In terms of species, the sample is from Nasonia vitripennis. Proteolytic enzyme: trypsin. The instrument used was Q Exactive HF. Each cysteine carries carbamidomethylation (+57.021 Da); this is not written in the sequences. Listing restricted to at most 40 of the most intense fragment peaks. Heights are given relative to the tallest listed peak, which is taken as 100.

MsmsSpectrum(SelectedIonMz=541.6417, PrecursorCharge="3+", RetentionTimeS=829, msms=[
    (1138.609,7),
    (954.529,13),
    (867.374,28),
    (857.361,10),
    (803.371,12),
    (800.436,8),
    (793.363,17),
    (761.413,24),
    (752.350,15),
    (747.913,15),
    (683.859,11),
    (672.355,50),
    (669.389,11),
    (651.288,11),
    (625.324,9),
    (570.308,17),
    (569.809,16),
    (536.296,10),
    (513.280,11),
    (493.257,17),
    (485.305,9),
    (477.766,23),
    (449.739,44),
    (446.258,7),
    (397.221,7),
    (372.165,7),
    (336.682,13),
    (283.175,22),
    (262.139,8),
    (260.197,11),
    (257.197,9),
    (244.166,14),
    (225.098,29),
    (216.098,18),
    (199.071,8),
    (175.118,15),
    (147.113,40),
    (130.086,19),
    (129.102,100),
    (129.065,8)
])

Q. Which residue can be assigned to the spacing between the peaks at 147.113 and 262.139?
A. Here the gap is 115.026, a match for aspartate (D) with its residue mass of 115.027.

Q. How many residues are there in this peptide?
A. It contains 15 residues.

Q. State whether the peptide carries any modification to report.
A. Modifications to report: none.

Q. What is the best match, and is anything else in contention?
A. KKVEPSPGKPEALDK
Estimated probability: 0.99

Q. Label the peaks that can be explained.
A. b(2)^2 = 129.102; y(1)-NH3 = 130.086; y(1) = 147.113; b(2) = 257.197; y(2) = 262.139; int(PGK) = 283.175; y(6)^2 = 336.682; y(4) = 446.258; y(9)^2 = 477.766; b(4) = 485.305; y(11)^2 = 569.809; y(11)^2 13C = 570.308; y(12)-H2O^2 = 625.324; b(6) = 669.389; y(6) = 672.355; y(13)^2 = 683.859; y(14)^2 = 747.913; y(9) = 954.529; y(11) = 1138.609